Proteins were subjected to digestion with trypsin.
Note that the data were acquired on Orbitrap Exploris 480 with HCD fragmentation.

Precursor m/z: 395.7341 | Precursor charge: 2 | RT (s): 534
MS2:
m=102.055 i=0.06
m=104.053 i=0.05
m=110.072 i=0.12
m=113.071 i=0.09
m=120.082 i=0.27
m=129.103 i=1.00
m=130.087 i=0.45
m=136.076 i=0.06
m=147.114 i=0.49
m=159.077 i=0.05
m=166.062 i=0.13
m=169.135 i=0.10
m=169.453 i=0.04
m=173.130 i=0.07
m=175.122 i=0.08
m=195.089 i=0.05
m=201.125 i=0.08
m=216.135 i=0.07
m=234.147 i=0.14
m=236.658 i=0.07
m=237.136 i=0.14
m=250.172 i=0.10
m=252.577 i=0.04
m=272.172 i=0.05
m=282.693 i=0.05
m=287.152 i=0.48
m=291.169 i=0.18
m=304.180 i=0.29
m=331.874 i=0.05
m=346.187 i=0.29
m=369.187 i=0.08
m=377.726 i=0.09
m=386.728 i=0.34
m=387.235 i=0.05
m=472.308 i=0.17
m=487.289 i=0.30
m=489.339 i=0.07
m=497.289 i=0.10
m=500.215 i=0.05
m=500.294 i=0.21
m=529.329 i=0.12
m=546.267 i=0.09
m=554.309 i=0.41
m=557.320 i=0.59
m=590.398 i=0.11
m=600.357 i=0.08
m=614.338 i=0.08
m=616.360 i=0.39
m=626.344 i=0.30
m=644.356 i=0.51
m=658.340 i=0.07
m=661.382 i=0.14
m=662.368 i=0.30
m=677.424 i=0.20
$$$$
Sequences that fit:
#1 FRPVGSK (probable)
Monoisotopic mass: 789.4497 Da; Precursor mass error: +5.0 ppm; Share of listed intensity explained: 63%; Precursor neutral mass: 789.454 Da
Fragment annotation: 147.114: y1; 234.147: y2; 291.169: y3; 487.289: y5; 304.180: b2; 500.294: b4; 557.320: b5; 644.356: b6; 129.103: y1-H2O; 130.087: y1-NH3; 216.135: y2-H2O; 287.152: b2-NH3; 626.344: b6-H2O; 472.308: a4; 529.329: a5; 616.360: a6; 386.728: precursor-H2O(2+); 120.082: imm F